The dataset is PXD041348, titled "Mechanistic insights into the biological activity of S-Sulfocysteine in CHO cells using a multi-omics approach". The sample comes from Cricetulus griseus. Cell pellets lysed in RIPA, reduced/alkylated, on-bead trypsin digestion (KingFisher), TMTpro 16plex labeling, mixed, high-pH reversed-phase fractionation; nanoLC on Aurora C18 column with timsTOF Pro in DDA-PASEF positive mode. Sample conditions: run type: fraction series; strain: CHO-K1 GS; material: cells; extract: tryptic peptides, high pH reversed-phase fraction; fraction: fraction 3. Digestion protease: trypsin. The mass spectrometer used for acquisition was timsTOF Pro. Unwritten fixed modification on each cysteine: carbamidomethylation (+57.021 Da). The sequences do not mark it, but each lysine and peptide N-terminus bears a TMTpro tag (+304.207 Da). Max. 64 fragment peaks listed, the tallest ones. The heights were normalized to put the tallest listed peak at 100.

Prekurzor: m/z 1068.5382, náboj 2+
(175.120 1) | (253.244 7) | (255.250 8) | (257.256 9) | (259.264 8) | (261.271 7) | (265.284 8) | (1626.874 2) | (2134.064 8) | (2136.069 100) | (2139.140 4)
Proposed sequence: WAPLEAFSPSPDSSGQR
Estimated probability: 0.60
Precursor neutral mass: 2135.062 Da
Identified fragments: {"y1": 175.120, "precursor": 2136.069}